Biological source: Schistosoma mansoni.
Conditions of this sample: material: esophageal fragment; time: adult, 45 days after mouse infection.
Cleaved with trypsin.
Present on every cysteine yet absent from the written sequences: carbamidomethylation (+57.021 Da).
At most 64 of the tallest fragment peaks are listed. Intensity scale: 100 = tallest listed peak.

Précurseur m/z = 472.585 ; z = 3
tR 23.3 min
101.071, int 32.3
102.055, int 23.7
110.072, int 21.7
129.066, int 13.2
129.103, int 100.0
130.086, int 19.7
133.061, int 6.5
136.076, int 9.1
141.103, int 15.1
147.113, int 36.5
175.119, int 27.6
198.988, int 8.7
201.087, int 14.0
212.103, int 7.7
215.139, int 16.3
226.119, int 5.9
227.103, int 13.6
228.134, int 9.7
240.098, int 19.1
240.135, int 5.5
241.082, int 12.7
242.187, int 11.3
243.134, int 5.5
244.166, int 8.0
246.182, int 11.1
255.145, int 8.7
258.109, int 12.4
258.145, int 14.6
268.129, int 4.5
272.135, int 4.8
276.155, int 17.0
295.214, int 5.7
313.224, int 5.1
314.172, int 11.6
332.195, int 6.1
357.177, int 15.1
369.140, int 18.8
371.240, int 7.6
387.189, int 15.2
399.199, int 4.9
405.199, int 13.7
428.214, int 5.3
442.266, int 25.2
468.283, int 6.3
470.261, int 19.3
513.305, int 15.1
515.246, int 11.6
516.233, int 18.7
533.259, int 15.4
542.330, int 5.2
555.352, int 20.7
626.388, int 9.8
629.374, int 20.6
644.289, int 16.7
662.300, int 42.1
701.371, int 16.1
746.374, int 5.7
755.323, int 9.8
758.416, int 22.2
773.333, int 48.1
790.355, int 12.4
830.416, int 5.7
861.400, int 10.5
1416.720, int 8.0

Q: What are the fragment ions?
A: {"Imm-Q": 101.071, "Imm-E": 102.055, "y1-H2O": 129.103, "y1-NH3": 130.086, "y1": 147.113, "b2": 242.187, "y2-H2O": 258.145, "y2": 276.155, "b3-H2O": 295.214, "b3": 313.224, "internal-AEI": 314.172, "y3-H2O": 387.189, "y3": 405.199, "b4": 442.266, "y4-H2O": 515.246, "y4-NH3": 516.233, "y4": 533.259, "b5": 555.352, "b6": 626.388, "y5-H2O": 644.289, "y5": 662.300, "y6-NH3": 773.333, "y6": 790.355, "y7": 861.400}

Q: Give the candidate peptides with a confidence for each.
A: LKAEIAQEQEEK (0.99)

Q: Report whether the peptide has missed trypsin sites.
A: 1, after K2.